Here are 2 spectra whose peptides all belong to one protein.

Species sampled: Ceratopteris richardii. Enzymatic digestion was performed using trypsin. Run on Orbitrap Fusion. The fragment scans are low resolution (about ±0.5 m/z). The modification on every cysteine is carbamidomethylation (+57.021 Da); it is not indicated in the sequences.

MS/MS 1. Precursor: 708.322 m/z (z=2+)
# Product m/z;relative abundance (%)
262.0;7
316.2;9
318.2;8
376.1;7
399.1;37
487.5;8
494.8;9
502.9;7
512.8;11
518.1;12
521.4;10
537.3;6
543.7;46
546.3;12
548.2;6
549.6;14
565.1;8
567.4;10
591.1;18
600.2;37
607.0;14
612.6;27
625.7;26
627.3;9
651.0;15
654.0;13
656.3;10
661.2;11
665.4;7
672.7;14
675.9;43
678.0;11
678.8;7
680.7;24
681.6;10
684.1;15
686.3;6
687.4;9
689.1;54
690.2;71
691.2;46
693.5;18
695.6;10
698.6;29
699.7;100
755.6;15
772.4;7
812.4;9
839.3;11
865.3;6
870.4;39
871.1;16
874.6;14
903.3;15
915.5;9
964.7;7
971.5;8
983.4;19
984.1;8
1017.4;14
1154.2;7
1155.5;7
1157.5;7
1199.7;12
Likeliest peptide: SETDIDENLHSR [99%]
Peak labels:
- 262.0: y2
- 399.1: y3
- 755.6: y6
- 870.4: y7
- 983.4: y8
- 1199.7: y10
- 600.2: y10^2
- 318.2: b3
- 546.3: b5
- 661.2: b6
- 1017.4: b9
- 772.4: b7-18
- 518.1: a5
- 699.7: p-18^2

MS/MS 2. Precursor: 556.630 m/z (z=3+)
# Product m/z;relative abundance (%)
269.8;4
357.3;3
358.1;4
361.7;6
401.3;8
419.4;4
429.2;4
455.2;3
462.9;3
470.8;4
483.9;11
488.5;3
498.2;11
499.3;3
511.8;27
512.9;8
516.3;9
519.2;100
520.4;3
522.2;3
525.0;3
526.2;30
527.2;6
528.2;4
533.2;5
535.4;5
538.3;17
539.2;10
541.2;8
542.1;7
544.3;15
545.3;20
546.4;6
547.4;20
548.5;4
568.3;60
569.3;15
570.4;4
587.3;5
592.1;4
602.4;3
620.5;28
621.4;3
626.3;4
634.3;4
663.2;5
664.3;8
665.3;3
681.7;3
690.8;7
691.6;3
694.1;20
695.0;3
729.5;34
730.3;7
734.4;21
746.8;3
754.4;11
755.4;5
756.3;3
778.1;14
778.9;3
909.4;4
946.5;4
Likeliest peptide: LPAFGSEEDAIHLIR [99%]
Peak labels:
- 401.3: y3
- 538.3: y4
- 419.4: y7^2
- 483.9: y8^2
- 620.5: y11^2
- 694.1: y12^2
- 729.5: y13^2
- 778.1: y14^2
- 519.2: y14^3
- 429.2: b4
- 946.5: b9
- 545.3: a6

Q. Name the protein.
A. E1 ubiquitin-activating enzyme (KP509_34G062100, A0A8T2QLB2).

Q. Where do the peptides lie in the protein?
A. SETDIDENLHSR (89-100), LPAFGSEEDAIHLIR (393-407).

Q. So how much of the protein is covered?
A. Sequence coverage is 2% (27 of 1098 residues).